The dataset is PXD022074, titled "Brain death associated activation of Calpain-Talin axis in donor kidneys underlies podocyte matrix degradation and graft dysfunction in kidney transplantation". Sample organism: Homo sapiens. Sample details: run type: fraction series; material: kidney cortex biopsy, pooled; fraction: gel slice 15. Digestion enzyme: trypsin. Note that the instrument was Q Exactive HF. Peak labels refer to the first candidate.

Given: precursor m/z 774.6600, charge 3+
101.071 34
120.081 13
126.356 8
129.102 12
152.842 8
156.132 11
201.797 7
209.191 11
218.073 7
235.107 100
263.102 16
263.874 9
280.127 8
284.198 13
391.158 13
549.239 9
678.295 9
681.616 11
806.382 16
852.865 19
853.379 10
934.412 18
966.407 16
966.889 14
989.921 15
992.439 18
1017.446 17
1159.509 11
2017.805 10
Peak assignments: 549.239: y4; 678.295: y5 +E; 806.382: y6 +K; 992.439: y8 +AD; 966.407: y15++; 263.102: b2 +DF; 391.158: b3 +Q; 934.412: y15-CH4SO++; 235.107: a2; 101.071: imm. Q; 120.081: imm. F
Match: DFQYNEEEM[+15.9949]KADKEEMNR [0.90]
Mods: oxidation on M9
Chemical formula: C95H144N26O38S2
Precursor error: +0.2 ppm
Matched intensity: 56%
Cleavages seen: 6 of 17
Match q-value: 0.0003
Organism: Homo sapiens
Observed mass: 2320.958 Da
Order not shown by the fragments: D1-F2, Y4-K10, A11-D12, E15-R18